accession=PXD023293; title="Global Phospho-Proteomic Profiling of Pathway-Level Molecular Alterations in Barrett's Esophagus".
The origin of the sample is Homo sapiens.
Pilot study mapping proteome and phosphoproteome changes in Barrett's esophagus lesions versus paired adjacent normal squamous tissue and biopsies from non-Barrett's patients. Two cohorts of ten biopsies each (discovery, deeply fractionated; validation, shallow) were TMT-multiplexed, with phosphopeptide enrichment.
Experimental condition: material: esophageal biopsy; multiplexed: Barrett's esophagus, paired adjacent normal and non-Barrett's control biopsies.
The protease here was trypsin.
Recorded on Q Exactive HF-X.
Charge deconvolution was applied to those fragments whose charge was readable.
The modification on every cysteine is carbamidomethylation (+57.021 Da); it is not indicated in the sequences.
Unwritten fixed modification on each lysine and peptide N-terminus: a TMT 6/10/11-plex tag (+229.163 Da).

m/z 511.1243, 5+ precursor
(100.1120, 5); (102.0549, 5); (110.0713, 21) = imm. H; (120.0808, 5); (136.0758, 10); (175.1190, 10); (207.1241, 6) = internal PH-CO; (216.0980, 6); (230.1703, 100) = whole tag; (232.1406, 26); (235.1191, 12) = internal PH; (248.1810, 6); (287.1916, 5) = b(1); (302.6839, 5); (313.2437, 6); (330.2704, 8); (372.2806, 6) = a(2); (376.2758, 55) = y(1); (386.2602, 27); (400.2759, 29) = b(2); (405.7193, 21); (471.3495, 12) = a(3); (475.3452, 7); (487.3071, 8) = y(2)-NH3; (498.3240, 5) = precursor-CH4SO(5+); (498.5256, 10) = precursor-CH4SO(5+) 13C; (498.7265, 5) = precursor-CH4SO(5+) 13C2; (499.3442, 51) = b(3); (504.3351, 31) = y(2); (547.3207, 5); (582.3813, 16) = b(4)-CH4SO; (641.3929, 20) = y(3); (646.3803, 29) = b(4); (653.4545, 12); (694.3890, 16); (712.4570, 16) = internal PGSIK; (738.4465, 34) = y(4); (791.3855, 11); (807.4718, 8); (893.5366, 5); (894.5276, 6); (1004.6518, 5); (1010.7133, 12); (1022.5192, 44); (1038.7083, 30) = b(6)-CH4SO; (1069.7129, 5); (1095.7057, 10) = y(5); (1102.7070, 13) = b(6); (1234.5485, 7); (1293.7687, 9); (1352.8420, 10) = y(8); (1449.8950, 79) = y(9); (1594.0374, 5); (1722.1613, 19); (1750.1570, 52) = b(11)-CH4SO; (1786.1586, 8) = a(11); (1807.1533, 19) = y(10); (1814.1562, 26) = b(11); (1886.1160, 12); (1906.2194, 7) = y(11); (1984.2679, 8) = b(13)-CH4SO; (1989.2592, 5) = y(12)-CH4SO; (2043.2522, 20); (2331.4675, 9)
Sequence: GLVM(ox)VKPGSIKPHQK 0.99
Theoretical neutral mass: 2550.5855 Da; Precursor error: -0.2 ppm; Share of listed intensity explained: 67%; Bonds covered: 12 of 14; From protein: Elongation factor Tu, mitochondrial (TUFM, P49411); Location: 340-354; Species: Homo sapiens; Precursor neutral mass: 2550.585 Da